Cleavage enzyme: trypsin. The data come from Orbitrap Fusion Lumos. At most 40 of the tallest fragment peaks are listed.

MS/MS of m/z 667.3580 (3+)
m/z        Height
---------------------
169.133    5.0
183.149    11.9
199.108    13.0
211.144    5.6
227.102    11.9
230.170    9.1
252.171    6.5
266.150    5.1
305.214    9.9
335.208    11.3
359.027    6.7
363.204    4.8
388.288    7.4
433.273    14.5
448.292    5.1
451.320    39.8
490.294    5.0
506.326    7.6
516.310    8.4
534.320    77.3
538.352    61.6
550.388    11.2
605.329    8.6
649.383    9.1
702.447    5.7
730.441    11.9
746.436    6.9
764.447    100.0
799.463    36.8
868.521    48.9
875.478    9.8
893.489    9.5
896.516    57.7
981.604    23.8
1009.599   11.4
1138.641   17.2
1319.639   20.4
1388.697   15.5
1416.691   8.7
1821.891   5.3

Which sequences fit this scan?
(+304.21)-GATPVS(+79.97)PIEPESK(+304.21) (0.99)

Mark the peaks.
183.149 int PI-CO, 199.108 int TP, 211.144 int PI, 227.102 int EP, 305.214 whole tag, 433.273 b2, 451.320 y1, 506.326 a3, 516.310 b3-H2O, 534.320 b3, 538.352 y2, 649.383 y3-H2O, 702.447 a5, 730.441 b5, 746.436 y4-H2O, 764.447 y4, 799.463 b6-H3PO4, 875.478 y5-H2O, 893.489 y5, 896.516 b7-H3PO4, 1009.599 b8-H3PO4, 1138.641 b9-H3PO4

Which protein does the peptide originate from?
Myb-binding protein 1A (Mybbp1a, Q7TPV4), residues 1275 to 1287.